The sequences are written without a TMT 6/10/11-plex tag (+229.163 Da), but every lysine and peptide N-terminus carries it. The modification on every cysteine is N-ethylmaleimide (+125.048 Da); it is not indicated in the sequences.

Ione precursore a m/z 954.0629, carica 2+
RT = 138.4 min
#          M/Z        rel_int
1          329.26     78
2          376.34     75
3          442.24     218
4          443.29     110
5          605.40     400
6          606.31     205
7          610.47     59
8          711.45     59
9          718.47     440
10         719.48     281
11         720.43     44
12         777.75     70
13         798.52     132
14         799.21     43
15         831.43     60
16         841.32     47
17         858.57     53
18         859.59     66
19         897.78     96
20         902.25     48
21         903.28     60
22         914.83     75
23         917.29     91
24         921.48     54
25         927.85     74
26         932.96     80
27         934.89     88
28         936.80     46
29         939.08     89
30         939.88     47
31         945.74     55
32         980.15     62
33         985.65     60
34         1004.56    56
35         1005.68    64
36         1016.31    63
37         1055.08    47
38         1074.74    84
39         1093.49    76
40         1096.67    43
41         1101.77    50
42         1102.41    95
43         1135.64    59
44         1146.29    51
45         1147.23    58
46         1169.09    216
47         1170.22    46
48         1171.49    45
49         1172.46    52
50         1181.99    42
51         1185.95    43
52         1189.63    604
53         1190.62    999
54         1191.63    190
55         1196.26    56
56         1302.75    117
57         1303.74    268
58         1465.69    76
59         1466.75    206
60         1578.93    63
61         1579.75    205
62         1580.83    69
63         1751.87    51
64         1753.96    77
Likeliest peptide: VLYLPSFFTYAK
P(correct): 99%
Chemical formula: C90[13C]8H145N15[15N]2O21; Calculated monoisotopic mass: 1906.1010 Da; Mass error: +5.4 ppm; Explained intensity: 35%; Bond coverage: 9 of 11; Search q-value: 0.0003; Source protein: Mitochondrial carrier homolog 1 (Mtch1, Q791T5); Protein positions: 126-137; Taxon: Mus musculus; Residues whose order the peaks leave open: P5-S6, Y10-A11
Labelled peaks: 329.26 b1; 376.34 y1; 442.24 b2; 605.40 b3; 606.31 b3 iso1; 610.47 y3; 711.45 y4; 718.47 b4; 798.52 b5-NH3; 858.57 y5; 1005.68 y6; 1189.63 y8; 1302.75 y9; 1465.69 y10; 1578.93 y11

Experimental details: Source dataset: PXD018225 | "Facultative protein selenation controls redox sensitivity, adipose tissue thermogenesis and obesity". The sample is from Mus musculus. Digestion: trypsin. The mass spectrometer used was LTQ Orbitrap Velos, with CID as the fragmentation method. Expect fragment mass errors of up to 0.5 m/z.